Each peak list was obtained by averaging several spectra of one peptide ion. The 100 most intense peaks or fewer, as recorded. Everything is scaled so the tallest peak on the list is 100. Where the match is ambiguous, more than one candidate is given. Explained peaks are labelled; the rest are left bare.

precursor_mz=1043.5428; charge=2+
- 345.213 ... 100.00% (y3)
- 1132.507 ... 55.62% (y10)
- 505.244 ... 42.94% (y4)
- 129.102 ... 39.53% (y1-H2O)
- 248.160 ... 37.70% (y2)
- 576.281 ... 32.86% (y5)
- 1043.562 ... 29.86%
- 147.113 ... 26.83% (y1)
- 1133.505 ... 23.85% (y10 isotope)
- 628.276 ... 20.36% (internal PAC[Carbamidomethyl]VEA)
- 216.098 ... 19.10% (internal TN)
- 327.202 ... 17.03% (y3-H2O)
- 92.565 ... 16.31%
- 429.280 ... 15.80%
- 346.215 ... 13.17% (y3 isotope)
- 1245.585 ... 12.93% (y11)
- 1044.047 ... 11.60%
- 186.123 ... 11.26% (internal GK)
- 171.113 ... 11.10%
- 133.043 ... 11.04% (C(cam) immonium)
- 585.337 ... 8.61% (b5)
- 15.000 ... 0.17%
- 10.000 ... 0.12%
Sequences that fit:
1) KTNLQAGKLPAC[Carbamidomethyl]VEAC[Carbamidomethyl]PTK (prob. 0.90)
Calculated mass: 2085.0711 Da
Bonds covered: 8 of 18
Protein: Protein NrfC (nrfC, P0AAK7)
Protein positions: 157-175

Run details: Organism: Escherichia coli. Fragmentation = HCD.